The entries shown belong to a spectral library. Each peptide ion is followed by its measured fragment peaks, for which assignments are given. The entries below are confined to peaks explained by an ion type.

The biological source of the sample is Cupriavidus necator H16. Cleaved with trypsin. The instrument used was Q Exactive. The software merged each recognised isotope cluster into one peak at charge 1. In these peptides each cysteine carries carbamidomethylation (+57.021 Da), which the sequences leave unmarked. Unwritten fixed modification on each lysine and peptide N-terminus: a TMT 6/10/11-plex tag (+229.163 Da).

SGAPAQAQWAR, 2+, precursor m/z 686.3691
101.072/43 [imm(Q)]
112.088/30 [imm(R-NH3)]
158.093/31 [y1-NH3]
159.093/92 [imm(W)]
175.120/166 [y1]
229.131/22 [y2-NH3]
230.172/188 [intact tag]
240.136/15 [int. APA]
246.158/17 [y2]
289.209/27 [a1]
297.157/42 [int. PAQ]
317.204/39 [b1]
328.161/15 [int. QAQ]
368.195/16 [int. APAQ]
374.226/56 [b2]
415.211/24 [y3-NH3]
417.268/76 [a3]
445.263/154 [b3]
496.254/22 [int. PAQAQ]
542.316/37 [b4]
613.353/58 [b5]
631.334/16 [y5]
713.417/16 [a6]
741.413/95 [b6]
759.392/17 [y6]
812.450/79 [b7]
910.454/14 [y8-NH3]
912.510/16 [a8]
927.482/121 [y8]
940.508/80 [b8]
998.522/16 [y9]
1055.541/62 [y10]
1126.590/31 [b9]
1371.737/1000 [precursor]
ID confidence: very strong